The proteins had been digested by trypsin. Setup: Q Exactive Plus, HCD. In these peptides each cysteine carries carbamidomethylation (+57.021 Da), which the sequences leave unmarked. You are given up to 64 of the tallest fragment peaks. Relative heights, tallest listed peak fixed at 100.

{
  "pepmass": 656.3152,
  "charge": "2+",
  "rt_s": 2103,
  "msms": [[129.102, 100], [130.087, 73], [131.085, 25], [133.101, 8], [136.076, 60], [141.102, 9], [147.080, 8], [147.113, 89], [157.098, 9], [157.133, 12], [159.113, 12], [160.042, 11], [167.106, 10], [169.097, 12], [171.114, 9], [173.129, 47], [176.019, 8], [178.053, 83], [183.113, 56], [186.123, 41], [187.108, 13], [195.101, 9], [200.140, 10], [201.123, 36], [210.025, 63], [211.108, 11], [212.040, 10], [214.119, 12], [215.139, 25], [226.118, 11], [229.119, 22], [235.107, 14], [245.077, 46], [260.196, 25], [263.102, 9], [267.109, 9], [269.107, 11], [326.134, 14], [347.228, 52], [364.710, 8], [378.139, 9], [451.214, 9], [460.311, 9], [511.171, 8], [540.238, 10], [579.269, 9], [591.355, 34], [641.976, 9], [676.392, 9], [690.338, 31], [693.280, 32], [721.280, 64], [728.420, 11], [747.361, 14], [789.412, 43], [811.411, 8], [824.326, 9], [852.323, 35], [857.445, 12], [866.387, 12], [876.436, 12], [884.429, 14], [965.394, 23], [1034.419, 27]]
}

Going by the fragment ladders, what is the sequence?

Precursor record: m/z 656.3152 | charge 2+ | neutral mass 1310.616 Da.

The y series goes from the C-terminus, and its starting value is water plus a proton (19.018):
y1 147.113: +128.095 = K
y2 260.196: +113.083 = L/I
y3 347.228: +87.032 = S
y4 460.311: +113.083 = L/I
y5 591.355: +131.044 = M
y6 728.420: +137.065 = H
y7 857.445: +129.025 = E
Beyond the last y ion, up to the whole peptide (MH+): 454.18 = an unread stretch

b series, read from the N-terminus, beginning at a proton (1.007):
b(n) 211.108: +210.101 = an unread stretch
b(n) 326.134: +115.026 = D
b(n) 721.280: +395.146 = an unread stretch
b(n) 852.323: +131.043 = M
b(n) 965.394: +113.071 = L/I
How far from the last b ion to MH+ minus water? 328.22 = an unread stretch

Joining the ladders at b 326.134 and y 857.445: 129.05 = E

So far the sequence reads [210.101 Da]DEEHMLSLK, with masses in place of the unread parts. L is written for L/I.

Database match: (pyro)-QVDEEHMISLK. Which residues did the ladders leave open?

(pyro)-QV weighs 210.100, for the gap of 210.101.
Total: 1310.618 Da calculated, 1310.616 Da from the precursor.

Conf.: 99%
Fragment matches: y1 at 147.113, y2 at 260.196, y3 at 347.228, y4 at 460.311, y5 at 591.355, y6 at 728.420, y6++ at 364.710, y7 at 857.445, b2 at 211.108, b3 at 326.134, b6 at 721.280, b7 at 852.323, b8 at 965.394, y1-H2O at 129.102, y1-NH3 at 130.087, b9-H2O at 1034.419, a2 at 183.113, a6 at 693.280, a7 at 824.326